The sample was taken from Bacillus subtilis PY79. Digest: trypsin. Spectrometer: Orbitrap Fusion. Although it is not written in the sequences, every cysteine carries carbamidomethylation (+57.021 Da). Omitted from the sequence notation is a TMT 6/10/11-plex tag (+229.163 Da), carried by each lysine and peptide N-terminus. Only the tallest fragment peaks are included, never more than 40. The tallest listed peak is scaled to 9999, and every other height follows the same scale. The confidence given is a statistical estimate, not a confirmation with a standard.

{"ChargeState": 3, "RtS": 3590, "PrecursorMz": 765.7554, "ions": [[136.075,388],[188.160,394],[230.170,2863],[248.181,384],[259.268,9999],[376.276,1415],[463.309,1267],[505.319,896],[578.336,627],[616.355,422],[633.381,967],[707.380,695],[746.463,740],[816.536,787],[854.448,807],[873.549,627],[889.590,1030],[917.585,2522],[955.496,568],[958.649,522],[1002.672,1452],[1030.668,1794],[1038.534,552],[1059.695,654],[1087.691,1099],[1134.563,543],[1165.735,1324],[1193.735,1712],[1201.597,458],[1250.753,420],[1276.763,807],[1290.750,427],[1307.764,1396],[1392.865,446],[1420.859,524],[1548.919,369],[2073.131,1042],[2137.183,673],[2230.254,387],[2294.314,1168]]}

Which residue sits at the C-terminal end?
Lysine, i.e. K.

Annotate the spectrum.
[(376.276, "y1"), (463.309, "y2"), (578.336, "y3"), (707.380, "y4"), (854.448, "y5"), (955.496, "y6"), (816.536, "b4"), (917.585, "b5"), (1030.668, "b6"), (1193.735, "b7"), (1038.534, "y7-64"), (1201.597, "y8-64"), (1276.763, "b8-64"), (889.590, "a5"), (1002.672, "a6"), (1165.735, "a7"), (136.075, "Y immonium"), (230.170, "cleaved tag")]

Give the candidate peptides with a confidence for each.
GKTATIYM(+15.99)TFEN(+0.98)SK [0.99]